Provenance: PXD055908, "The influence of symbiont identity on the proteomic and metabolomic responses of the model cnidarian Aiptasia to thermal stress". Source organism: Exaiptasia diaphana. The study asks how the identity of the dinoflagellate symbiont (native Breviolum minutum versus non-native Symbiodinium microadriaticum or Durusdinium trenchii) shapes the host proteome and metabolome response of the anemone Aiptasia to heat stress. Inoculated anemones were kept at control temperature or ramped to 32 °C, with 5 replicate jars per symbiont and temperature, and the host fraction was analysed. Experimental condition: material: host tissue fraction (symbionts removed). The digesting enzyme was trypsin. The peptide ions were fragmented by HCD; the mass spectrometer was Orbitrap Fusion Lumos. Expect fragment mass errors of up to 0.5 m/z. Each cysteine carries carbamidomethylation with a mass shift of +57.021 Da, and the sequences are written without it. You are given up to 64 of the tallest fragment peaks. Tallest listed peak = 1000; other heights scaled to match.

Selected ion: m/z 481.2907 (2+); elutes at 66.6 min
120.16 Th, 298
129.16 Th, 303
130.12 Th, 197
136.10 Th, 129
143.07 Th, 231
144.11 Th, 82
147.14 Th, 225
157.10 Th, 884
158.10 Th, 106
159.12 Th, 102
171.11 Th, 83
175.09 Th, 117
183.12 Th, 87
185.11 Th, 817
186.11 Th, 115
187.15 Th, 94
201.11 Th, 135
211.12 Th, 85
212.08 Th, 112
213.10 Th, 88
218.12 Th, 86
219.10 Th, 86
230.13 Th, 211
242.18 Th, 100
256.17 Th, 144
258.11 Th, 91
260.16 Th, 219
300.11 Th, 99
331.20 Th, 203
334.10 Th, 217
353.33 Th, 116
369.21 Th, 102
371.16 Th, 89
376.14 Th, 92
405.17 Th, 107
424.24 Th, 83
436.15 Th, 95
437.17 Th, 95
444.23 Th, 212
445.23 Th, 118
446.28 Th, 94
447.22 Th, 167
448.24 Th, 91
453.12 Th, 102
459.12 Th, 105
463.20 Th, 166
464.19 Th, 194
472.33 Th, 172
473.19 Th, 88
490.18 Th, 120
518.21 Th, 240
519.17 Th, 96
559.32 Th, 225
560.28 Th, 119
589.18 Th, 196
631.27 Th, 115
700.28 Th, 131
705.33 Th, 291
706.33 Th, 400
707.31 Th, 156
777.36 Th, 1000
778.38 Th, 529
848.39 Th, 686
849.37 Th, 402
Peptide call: LAAFDLALK
Est. probability: 99%
Theoretical neutral mass: 960.5644 Da
Matched intensity: 58%
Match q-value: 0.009
Protein: Stress-induced-phosphoprotein 1 (A0A913XTA7)
Position in protein: 415-423
Protein's organism: Exaiptasia diaphana
Measured neutral mass: 960.567 Da
Labelled peaks:
120.16 Th, 298 = immonium F
129.16 Th, 303 = y1-H2O
130.12 Th, 197 = none
136.10 Th, 129 = none
143.07 Th, 231 = none
144.11 Th, 82 = none
147.14 Th, 225 = y1
157.10 Th, 884 = a2
158.10 Th, 106 = none
159.12 Th, 102 = none
171.11 Th, 83 = none
175.09 Th, 117 = none
183.12 Th, 87 = none
185.11 Th, 817 = b2
186.11 Th, 115 = none
187.15 Th, 94 = none
201.11 Th, 135 = none
211.12 Th, 85 = none
212.08 Th, 112 = none
213.10 Th, 88 = none
218.12 Th, 86 = none
219.10 Th, 86 = none
230.13 Th, 211 = none
242.18 Th, 100 = y2-H2O
256.17 Th, 144 = b3
258.11 Th, 91 = none
260.16 Th, 219 = y2
300.11 Th, 99 = none
331.20 Th, 203 = y3
334.10 Th, 217 = none
353.33 Th, 116 = none
369.21 Th, 102 = none
371.16 Th, 89 = none
376.14 Th, 92 = none
405.17 Th, 107 = none
424.24 Th, 83 = none
436.15 Th, 95 = none
437.17 Th, 95 = none
444.23 Th, 212 = y4
445.23 Th, 118 = none
446.28 Th, 94 = none
447.22 Th, 167 = none
448.24 Th, 91 = none
453.12 Th, 102 = none
459.12 Th, 105 = none
463.20 Th, 166 = none
464.19 Th, 194 = none
472.33 Th, 172 = p-H2O^2+
473.19 Th, 88 = none
490.18 Th, 120 = none
518.21 Th, 240 = b5
519.17 Th, 96 = b5 isotope
559.32 Th, 225 = y5
560.28 Th, 119 = none
589.18 Th, 196 = none
631.27 Th, 115 = b6
700.28 Th, 131 = none
705.33 Th, 291 = none
706.33 Th, 400 = y6
707.31 Th, 156 = y6 isotope
777.36 Th, 1000 = y7
778.38 Th, 529 = y7 isotope
848.39 Th, 686 = y8
849.37 Th, 402 = y8 isotope